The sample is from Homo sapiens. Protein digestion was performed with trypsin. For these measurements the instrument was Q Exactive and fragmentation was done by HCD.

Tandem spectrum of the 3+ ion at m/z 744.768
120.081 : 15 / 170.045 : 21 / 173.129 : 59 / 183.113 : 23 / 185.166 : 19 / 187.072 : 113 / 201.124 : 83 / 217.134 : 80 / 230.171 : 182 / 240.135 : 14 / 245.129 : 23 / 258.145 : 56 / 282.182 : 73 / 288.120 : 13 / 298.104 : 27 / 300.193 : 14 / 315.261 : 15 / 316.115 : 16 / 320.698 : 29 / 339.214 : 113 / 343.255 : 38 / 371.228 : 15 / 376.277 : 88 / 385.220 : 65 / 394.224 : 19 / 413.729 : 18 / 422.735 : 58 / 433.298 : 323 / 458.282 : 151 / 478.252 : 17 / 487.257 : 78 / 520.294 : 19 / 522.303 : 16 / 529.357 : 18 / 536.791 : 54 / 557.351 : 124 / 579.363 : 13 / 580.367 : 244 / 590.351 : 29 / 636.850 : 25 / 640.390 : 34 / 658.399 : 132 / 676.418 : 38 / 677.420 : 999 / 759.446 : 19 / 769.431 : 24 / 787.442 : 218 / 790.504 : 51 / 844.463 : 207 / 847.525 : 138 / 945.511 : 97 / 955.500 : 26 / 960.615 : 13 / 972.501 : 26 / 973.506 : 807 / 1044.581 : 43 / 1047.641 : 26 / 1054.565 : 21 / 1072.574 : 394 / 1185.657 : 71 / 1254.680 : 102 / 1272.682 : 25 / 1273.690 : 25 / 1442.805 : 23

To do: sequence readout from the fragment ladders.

Charge 3+ and m/z 744.768 put the neutral mass of the precursor at 2231.282 Da.

Beginning at water plus a proton (19.018), read the y ions from the C-terminus:
y1 376.277: +357.259 = K(+229.16)
y2 433.298: +57.021 = G
y3 580.367: +147.069 = F
y4 677.420: +97.053 = P
y5 790.504: +113.084 = L/I
y6 847.525: +57.021 = G
y7 960.615: +113.090 = L/I
y8 1047.641: +87.026 = S
MH+ - last y ion: 1184.65 = residues not identified by this step

Here is the b series, read from the N-terminus and starting from a proton (1.007):
b1 343.255: +342.248 = L/I with the terminal +229.16
b2 458.282: +115.027 = D
b3 557.351: +99.069 = V
b4 658.399: +101.048 = T
b5 787.442: +129.043 = E
b6 844.463: +57.021 = G
b7 973.506: +129.043 = E
b8 1072.574: +99.068 = V
b9 1185.657: +113.083 = L/I
b10 1272.682: +87.025 = S
b12 1442.805: +170.123 = a gap that could be A + V, or G + L/I

The peptide in the match is [+229.1629]-IDVTEGEVISLGLPFGK[+229.1629], at 2231.282 Da by calculation. The ladders do not distinguish L from I.

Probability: 99%
Peaks accounted for: {"120.08": "Imm-F", "173.13": "internal-VT-CO", "183.11": "internal-VT-H2O", "187.07": "internal-EG", "201.12": "internal-VT", "217.13": "internal-PF-CO", "230.17": "cleaved tag", "240.14": "internal-SLG-H2O", "245.13": "internal-PF", "258.15": "internal-SLG", "282.18": "internal-VIS-H2O", "288.12": "internal-TEG", "298.10": "internal-EGE-H2O", "300.19": "internal-VIS", "315.26": "a1", "316.12": "internal-EGE", "339.21": "y4++", "343.26": "b1", "371.23": "internal-ISLG", "376.28": "y1", "433.30": "y2", "458.28": "b2", "529.36": "a3", "557.35": "b3", "580.37": "y3", "640.39": "b4-H2O", "658.40": "b4", "677.42": "y4", "759.45": "a5", "769.43": "b5-H2O", "787.44": "b5", "790.50": "y5", "844.46": "b6", "847.53": "y6", "945.51": "a7", "955.50": "b7-H2O", "960.62": "y7", "973.51": "b7", "1044.58": "a8", "1047.64": "y8", "1054.57": "b8-H2O", "1072.57": "b8", "1185.66": "b9", "1254.68": "b10-H2O", "1272.68": "b10", "1273.69": "b10 M+1", "1442.81": "b12"}